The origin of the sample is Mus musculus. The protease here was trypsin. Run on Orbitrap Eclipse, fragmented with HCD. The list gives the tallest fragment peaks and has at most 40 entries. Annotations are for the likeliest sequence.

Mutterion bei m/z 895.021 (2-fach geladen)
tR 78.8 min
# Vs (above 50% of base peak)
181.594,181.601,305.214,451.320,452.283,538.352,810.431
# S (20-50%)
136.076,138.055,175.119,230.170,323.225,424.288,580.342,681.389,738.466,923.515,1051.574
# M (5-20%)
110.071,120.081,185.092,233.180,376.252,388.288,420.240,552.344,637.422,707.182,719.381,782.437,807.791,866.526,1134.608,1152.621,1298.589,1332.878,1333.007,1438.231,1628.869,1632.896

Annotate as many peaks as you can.
451.320 = y1, 538.352 = y2, 637.422 = y3, 738.466 = y4, 866.526 = y5, 452.283 = b1, 580.342 = b2, 681.389 = b3, 810.431 = b4, 923.515 = b5, 1051.574 = b6, 1152.621 = b7, 1134.608 = b7-H2O, 424.288 = a1, 552.344 = a2, 782.437 = a4, 120.081 = immonium F, 305.214 = cleaved tag

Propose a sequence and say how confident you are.
[TMTpro]-FQTEIQTVSK[TMTpro] [0.99]

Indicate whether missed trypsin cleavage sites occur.
None present.